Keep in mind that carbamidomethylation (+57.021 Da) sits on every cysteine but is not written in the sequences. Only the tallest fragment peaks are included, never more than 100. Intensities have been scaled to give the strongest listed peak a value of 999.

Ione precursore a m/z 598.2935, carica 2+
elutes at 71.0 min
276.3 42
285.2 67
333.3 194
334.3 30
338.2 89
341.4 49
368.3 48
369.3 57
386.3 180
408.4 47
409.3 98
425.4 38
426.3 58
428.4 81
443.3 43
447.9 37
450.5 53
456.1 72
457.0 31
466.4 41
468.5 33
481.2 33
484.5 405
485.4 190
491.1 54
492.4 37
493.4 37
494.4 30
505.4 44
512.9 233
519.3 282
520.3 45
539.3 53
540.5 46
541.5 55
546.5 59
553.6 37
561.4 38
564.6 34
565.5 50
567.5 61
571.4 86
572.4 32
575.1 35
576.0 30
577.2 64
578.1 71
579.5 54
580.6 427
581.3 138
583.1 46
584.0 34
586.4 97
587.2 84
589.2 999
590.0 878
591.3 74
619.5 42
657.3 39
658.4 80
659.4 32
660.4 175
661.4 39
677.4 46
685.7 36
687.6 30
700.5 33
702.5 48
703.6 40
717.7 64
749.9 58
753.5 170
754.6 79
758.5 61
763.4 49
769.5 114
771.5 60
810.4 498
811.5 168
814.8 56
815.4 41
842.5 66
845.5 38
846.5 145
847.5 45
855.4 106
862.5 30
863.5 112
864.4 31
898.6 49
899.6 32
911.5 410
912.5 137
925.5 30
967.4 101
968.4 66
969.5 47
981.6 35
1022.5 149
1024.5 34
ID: GNLTGYAWGTR
Confidence: 99%
Other possibilities: none in contention
PTMs: none | Chemical formula: C53H78N16O16 | Calculated mass: 1194.5782 Da | Precursor mass error: -4.8 ppm | Matched intensity: 43% | Backbone bonds with an ion: 7 of 10 | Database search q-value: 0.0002 | Neutral mass: 1194.572 Da | Residues whose order the peaks leave open: G1-N2, Y6-A7, T10-R11
Annotation:
| m/z | ion |
|---|---|
| 276.3 | y2 |
| 285.2 | b3 |
| 333.3 | y3 |
| 369.3 | b4-NH3 |
| 386.3 | b4 |
| 426.3 | b5-NH3 |
| 443.3 | b5 |
| 512.9 | y9 2+ |
| 519.3 | y4 |
| 520.3 | y4 M+1 |
| 589.2 | precursor-H2O 2+ |
| 660.4 | b7-NH3 |
| 661.4 | b7-NH3 M+1 |
| 677.4 | b7 |
| 753.5 | y6 |
| 754.6 | y6 M+1 |
| 810.4 | y7 |
| 811.5 | y7 M+1 |
| 845.5 | b8-H2O |
| 846.5 | b8-NH3 |
| 847.5 | b8-NH3 M+1 |
| 863.5 | b8 |
| 864.4 | b8 M+1 |
| 911.5 | y8 |
| 912.5 | y8 M+1 |
| 1024.5 | y9 |

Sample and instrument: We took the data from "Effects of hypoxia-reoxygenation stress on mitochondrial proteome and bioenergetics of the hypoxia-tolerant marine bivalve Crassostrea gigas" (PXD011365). This sample is of Magallana gigas origin. Proteins were subjected to digestion with trypsin. Precursor fragmentation: CID. Expect fragment mass errors of up to 0.5 m/z.